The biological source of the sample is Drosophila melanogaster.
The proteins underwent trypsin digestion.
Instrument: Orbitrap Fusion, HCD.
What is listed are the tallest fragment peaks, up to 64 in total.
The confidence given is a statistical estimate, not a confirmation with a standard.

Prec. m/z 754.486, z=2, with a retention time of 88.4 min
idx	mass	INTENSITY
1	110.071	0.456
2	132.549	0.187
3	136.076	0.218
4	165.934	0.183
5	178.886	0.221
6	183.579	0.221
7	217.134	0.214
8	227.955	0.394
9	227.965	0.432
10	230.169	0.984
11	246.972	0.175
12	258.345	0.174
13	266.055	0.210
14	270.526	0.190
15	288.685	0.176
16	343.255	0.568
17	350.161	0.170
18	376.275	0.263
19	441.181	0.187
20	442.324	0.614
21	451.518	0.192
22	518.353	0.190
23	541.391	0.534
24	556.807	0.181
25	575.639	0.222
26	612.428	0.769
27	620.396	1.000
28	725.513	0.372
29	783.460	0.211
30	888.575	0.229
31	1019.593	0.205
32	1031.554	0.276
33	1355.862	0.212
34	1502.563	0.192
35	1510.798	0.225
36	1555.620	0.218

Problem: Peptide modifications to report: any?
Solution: Yes, it has a TMT 6/10/11-plex tag on the N-terminus and a TMT 6/10/11-plex tag on K9.

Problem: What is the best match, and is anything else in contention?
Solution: (+229.16)-LVVALYPFK(+229.16) (prob. 99%)

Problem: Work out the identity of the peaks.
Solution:
m/z 136.076: immonium Y
m/z 230.169: tag ion
m/z 343.255: b1
m/z 376.275: y1
m/z 442.324: b2
m/z 541.391: b3
m/z 612.428: b4
m/z 620.396: y3
m/z 725.513: b5
m/z 783.460: y4
m/z 888.575: b6

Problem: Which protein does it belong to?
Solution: Tyrosine-protein kinase Btk (Btk, P08630), residues 346 to 354.